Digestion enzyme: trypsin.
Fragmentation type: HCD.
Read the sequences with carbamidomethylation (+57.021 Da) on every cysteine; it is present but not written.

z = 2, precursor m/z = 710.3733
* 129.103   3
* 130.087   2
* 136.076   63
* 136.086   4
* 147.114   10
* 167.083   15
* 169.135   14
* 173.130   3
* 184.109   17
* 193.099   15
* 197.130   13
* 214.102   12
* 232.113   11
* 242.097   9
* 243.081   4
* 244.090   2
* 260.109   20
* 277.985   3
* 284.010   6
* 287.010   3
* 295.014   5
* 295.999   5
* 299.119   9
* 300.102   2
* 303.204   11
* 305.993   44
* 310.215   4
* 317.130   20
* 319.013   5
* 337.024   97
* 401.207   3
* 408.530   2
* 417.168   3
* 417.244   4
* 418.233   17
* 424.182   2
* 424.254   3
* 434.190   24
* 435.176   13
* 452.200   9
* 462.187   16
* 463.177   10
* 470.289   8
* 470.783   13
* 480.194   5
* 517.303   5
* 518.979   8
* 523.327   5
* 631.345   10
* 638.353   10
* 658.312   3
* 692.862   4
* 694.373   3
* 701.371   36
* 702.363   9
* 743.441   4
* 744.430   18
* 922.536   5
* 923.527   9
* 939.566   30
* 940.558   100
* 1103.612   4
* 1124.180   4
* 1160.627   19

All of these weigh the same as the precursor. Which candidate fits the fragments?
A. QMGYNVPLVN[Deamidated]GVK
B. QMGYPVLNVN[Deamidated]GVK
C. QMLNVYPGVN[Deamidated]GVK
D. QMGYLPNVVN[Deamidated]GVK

The answer is B. Looking at matched b and y ions, we get 11 for A, 13 for B, 6 for C and 11 for D.

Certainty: secure, 99%
Fragment assignments: y9 at 940.558, imm. Y at 136.076, parent-H2O^2 at 701.371, b3 at 317.130, b2 at 260.109, y11 at 1160.627, y7 at 744.430, y4 at 418.233, b4-H2O at 462.187, PV-CO internal at 169.135, y9^2 at 470.783, PV internal at 197.130, y3 at 303.204, a2 at 232.113, y1 at 147.114, y6 at 631.345, PVLNVN[Deamidated] internal at 638.353, b2-H2O at 242.097, y9-NH3 at 923.527, a4 at 452.200, b3-H2O at 299.119, b4 at 480.194, PVLNV internal at 523.327, y5 at 517.303, b2-NH3 at 243.081, y10 at 1103.612, PVL internal at 310.215, y1-H2O at 129.103, b6-H2O at 658.312, y4-NH3 at 401.207, y1-NH3 at 130.087, b3-NH3 at 300.102